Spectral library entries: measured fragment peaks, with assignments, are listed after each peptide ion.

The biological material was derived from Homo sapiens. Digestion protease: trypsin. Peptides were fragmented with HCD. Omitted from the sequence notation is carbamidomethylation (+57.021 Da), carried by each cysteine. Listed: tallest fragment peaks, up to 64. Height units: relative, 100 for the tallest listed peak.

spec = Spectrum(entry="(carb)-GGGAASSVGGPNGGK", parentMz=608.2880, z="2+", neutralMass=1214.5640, ions=[(286.114, 100, "b4"), (215.077, 76, "b3"), (203.102, 59), (859.426, 58, "y10"), (586.295, 54, "y7"), (147.113, 44, "y1"), (357.151, 44, "b5"), (231.097, 44), (129.102, 42, "y1-H2O"), (930.464, 33, "y11"), (598.792, 32), (772.390, 31, "y9"), (599.283, 26, "parent-H2O++"), (86.097, 26), (685.363, 25, "y8"), (983.485, 23, "y12-H2O"), (84.081, 23, "imm(K-NH3)"), (598.291, 22), (110.071, 22), (575.309, 20), (374.240, 19), (576.769, 17), (130.086, 16, "y1-NH3"), (590.273, 15), (260.197, 14), (529.273, 14, "y6"), (640.378, 12), (87.056, 11, "imm(N)"), (168.065, 11), (580.770, 11), (589.773, 10), (495.194, 10), (101.071, 6), (870.443, 6), (472.252, 6, "y5"), (175.118, 6), (492.749, 6, "y12-H2O++ isotope"), (755.392, 6), (569.262, 5, "y7-NH3"), (487.325, 5), (483.742, 5), (258.120, 5, "a4"), (261.156, 5, "y3"), (251.150, 5), (547.767, 5), (159.076, 5, "internal-AS"), (444.184, 5, "b6"), (102.055, 5), (548.310, 5), (97.480, 5), (492.246, 5, "y12-H2O++"), (496.186, 5), (581.763, 5), (966.471, 4), (217.134, 4), (243.109, 4), (711.270, 4), (568.261, 4), (140.070, 4), (557.774, 4), (158.056, 4, "b2"), (851.430, 4), (840.343, 4), (580.280, 4)])
Probability correct: 99%